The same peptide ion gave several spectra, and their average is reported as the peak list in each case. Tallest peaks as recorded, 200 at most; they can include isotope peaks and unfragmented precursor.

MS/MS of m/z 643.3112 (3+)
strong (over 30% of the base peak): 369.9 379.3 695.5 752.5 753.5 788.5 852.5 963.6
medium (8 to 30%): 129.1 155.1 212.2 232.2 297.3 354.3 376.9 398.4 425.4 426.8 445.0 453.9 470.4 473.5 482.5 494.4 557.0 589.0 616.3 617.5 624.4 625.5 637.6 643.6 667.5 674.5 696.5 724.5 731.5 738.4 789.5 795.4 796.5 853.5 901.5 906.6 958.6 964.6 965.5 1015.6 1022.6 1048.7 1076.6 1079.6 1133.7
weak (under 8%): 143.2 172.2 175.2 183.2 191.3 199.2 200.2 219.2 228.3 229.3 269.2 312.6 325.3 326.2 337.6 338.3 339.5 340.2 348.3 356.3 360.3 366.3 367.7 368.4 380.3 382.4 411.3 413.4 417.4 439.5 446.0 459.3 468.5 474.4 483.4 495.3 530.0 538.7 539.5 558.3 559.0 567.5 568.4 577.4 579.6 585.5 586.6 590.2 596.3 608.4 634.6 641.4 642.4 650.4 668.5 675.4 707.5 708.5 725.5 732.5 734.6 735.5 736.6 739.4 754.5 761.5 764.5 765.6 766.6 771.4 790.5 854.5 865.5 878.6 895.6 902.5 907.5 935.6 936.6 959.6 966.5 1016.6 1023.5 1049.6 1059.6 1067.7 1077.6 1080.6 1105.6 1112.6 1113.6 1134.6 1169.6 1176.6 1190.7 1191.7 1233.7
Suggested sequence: RAQGGPGAGPGGLGGPM[Oxidation]DFGR, confident
Formula: C80H126N28O26S
Calculated monoisotopic mass: 1926.9119 Da
Share of listed intensity explained: 59%
Ions assigned:
175.2: y1+
232.2: y2+
379.3: y3+
494.4: y4+
738.4: y6+
369.9: y6++
795.4: y7+
398.4: y7++
852.5: y8+
426.8: y8++
965.5: y9+
1022.6: y10+
1079.6: y11+
1176.6: y12+
589.0: y12++
1233.7: y13+
228.3: b2+
356.3: b3+
413.4: b4+
470.4: b5+
624.4: b7+
695.5: b8+
752.5: b9+
376.9: b9++
425.4: b10++
906.6: b11+
453.9: b11++
963.6: b12+
482.5: b12++
1076.6: b13+
1133.7: b14+
1190.7: b15+
735.5: b9-NH3+
445.0: b11-H2O++
473.5: b12-H2O++
129.1: a1+
724.5: a9+
637.6: precursor-H2O+++
380.3: y3+ 13C
495.3: y4+ 13C
625.5: b7+ 13C
696.5: b8+ 13C
736.6: b9-NH3+ 13C
739.4: y6+ 13C
753.5: b9+ 13C
796.5: y7+ 13C
853.5: y8+ 13C
907.5: b11+ 13C
964.6: b12+ 13C
966.5: y9+ 13C
1023.5: y10+ 13C
1077.6: b13+ 13C
1080.6: y11+ 13C
1134.6: b14+ 13C
1191.7: b15+ 13C

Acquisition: The sample material stems from Zea mays. Fragmentation: HCD. Fragment m/z values are accurate only to about 0.5.